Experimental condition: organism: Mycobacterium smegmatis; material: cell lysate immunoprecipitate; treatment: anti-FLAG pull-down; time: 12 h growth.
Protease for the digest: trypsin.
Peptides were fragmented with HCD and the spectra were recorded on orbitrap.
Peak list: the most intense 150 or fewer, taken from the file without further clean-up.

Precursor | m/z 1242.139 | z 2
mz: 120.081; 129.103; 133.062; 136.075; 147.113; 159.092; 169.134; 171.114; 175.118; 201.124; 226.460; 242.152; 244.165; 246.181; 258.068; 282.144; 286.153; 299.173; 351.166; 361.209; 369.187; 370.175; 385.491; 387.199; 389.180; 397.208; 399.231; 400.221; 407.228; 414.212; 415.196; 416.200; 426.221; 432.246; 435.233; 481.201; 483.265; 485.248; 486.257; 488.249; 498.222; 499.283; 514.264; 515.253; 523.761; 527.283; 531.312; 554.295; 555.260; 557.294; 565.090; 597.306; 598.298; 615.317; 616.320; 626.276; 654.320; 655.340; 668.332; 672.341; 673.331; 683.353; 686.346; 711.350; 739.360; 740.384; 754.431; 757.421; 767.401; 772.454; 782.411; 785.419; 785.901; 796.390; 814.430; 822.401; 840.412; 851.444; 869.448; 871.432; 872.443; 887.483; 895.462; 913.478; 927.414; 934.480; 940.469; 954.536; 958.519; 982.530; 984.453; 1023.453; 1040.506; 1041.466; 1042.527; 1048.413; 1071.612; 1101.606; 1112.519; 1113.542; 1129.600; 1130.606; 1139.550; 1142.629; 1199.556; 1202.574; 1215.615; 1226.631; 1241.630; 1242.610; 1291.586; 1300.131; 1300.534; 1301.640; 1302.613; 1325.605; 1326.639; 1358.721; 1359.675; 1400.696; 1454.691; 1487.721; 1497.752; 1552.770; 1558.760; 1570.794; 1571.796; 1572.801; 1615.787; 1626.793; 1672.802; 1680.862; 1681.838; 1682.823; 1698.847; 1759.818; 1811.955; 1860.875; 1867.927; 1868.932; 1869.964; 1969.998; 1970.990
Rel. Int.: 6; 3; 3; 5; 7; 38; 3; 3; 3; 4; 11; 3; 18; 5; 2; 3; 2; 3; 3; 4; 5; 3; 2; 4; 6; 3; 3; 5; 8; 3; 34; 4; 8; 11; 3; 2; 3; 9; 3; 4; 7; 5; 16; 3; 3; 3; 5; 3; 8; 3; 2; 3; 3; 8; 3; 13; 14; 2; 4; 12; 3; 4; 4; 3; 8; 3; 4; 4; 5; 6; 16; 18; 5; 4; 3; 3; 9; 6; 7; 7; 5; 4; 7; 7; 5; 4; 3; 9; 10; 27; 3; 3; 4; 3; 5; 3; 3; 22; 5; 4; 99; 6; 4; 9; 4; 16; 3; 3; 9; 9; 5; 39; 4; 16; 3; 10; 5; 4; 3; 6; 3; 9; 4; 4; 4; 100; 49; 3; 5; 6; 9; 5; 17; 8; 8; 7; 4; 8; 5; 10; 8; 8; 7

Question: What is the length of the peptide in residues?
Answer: 23 residues long.

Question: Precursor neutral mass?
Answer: Subtract 1.00728 from the m/z and multiply the result by 2: 2482.263 Da.

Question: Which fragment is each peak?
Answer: 129.103 y_1-H2O | 147.113 y_1 | 159.092 Imm-W | 171.114 internal GL | 201.124 a_2 | 242.152 internal LQ | 246.181 y_2 | 286.153 internal WV | 299.173 internal GLQ | 361.209 y_3 | 387.199 a_3 | 400.221 internal TGLQ | 415.196 b_3 | 416.200 b_3 M+1 | 432.246 y_4 | 514.264 b_4 | 531.312 y_5 | 597.306 b_5-H2O | 615.317 b_5 | 616.320 b_5 M+1 | 654.320 b_6-H2O | 672.341 b_6 | 757.421 a_7 | 767.401 b_7-H2O | 772.454 y_7 | 785.419 b_7 | 785.901 y_15 2+ | 887.483 y_8 | 895.462 b_8-H2O | 913.478 b_8 | 958.519 y_9 | 1071.612 y_10 | 1142.629 y_11 | 1358.721 y_13 | 1552.770 y_15-H2O | 1570.794 y_15 | 1571.796 y_15 M+1 | 1572.801 y_15 M+2 | 1680.862 y_16-H2O | 1681.838 y_16-NH3 | 1698.847 y_16 | 1811.955 y_17 | 1868.932 y_18 | 1969.998 y_19 | 1970.990 y_19 M+1

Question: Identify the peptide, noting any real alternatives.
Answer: DLWVTGLQPDTDAIADQLVADVK [99%]

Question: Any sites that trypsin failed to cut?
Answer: No.

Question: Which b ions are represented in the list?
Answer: b3, b4, b5, b6, b7 and b8.

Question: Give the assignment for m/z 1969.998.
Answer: m/z 1969.998: y_19, the last 19 residues (TGLQPDTDAIADQLVADVK), charge 1+.

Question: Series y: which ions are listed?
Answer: y1, y2, y3, y4, y5, y7, y8, y9, y10, y11, y13, y15, y16, y17, y18 and y19.